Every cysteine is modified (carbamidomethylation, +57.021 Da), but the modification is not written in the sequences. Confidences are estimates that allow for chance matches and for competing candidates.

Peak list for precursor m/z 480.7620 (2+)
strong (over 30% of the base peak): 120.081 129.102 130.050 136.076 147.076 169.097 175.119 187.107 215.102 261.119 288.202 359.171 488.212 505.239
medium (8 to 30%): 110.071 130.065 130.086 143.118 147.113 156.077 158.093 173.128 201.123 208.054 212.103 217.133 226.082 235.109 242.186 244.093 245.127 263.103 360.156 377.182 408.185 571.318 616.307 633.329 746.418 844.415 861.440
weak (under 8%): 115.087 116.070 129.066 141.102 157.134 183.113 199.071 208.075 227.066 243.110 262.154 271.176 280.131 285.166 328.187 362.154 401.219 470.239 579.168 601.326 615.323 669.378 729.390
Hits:
1) VDLKPFNQ, probability 0.99
Elemental formula: C44H69N11O13
Theoretical neutral mass: 959.5076 Da
Cleavages seen: 7 of 7
Explained peaks: imm F 120.081; y1-H2O 129.066; y1-NH3 130.050; y1 147.076; a2 187.107; b2 215.102; int. PF-CO 217.133; int. LK 242.186; y2-H2O 243.110; y2-NH3 244.093; int. PF 245.127; y2 261.119; b3 328.187; int. PFN 359.171; y3 408.185; y4-NH3 488.212; y4 505.239; y5-NH3 616.307; y5 633.329; y6-NH3 729.390; y6 746.418; y7-NH3 844.415; y7 861.440

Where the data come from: The protease here was trypsin. The measurements used Q Exactive as the mass spectrometer and HCD for fragmentation.